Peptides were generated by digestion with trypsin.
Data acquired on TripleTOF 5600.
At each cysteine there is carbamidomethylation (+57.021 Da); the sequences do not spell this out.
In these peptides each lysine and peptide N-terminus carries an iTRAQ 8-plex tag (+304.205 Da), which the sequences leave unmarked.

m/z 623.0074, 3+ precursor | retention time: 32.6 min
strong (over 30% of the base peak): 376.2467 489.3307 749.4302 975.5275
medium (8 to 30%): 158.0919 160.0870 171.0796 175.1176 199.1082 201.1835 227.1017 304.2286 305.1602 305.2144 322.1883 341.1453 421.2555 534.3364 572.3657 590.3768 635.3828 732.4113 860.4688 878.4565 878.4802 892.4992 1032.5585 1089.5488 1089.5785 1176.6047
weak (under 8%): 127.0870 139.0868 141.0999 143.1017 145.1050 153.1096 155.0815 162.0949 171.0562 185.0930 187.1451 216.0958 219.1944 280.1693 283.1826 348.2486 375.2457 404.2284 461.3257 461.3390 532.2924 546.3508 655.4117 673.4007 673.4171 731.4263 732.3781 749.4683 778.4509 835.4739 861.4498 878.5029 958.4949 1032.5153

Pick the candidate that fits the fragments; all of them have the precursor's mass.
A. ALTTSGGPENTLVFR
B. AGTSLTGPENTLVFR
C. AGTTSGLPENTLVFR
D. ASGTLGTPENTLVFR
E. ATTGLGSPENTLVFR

Option A. Matched b and y ions stand at 17 for A, 12 for B, 10 for C, 10 for D and 10 for E.

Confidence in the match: secure, 99%
Matched peaks: 127.0870 -> internal-GP-CO, 155.0815 -> internal-GP, 158.0919 -> y1-NH3, 175.1176 -> y1, 199.1082 -> internal-PE-CO, 216.0958 -> internal-NT, 227.1017 -> internal-PE, 305.1602 -> y2-NH3, 322.1883 -> y2, 341.1453 -> internal-PEN, 348.2486 -> a1, 376.2467 -> b1, 404.2284 -> y3-NH3, 421.2555 -> y3, 461.3390 -> a2, 489.3307 -> b2, 534.3364 -> y4, 572.3657 -> b3-H2O, 590.3768 -> b3, 635.3828 -> y5, 673.4171 -> b4-H2O, 731.4263 -> y6-H2O, 732.4113 -> y6-NH3, 749.4302 -> y6, 778.4509 -> b5, 835.4739 -> b6, 860.4688 -> y7-H2O, 861.4498 -> y7-NH3, 878.4802 -> y7, 892.4992 -> b7, 958.4949 -> y8-NH3, 975.5275 -> y8, 1032.5585 -> y9, 1089.5785 -> y10, 1176.6047 -> y11